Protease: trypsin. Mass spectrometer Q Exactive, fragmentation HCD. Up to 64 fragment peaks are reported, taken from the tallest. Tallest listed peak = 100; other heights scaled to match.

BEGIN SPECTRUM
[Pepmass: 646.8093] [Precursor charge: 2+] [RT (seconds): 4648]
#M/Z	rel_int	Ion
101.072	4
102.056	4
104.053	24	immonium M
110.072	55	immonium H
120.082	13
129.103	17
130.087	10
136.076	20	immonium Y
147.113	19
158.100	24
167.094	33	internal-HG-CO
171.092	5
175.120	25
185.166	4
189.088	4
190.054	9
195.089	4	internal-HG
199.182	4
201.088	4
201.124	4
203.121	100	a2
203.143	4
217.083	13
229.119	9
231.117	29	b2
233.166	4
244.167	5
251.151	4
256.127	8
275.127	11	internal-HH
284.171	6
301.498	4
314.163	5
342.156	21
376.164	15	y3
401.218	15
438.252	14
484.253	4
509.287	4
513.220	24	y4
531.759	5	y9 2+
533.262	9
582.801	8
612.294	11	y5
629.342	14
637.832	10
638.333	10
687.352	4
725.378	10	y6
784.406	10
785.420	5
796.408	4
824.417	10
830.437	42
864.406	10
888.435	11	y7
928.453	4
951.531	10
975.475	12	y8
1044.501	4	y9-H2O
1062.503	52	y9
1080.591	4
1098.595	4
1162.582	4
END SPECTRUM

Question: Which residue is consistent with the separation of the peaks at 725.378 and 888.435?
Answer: Gap of 163.057 observed, consistent with residue mass 163.063 for tyrosine (Y).

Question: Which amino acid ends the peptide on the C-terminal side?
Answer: Y = tyrosine.

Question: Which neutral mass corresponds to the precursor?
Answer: 1291.604 Da, which is the difference m/z − 1.00728 multiplied by 2.

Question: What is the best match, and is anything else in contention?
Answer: MVSSYLVHHGY (99%)

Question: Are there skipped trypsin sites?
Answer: No site was missed.

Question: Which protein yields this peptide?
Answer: Ran-binding protein 10 (ranbp10, Q1LUS8, Danio rerio), residues 248 to 258; it is shared, with other genes numbering 12.

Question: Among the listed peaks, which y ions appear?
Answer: y3, y4, y5, y6, y7, y8 and y9.

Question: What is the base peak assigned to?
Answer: The m/z 203.121 peak is a2, meaning the first 2 residues (MV), charge 1+, minus CO.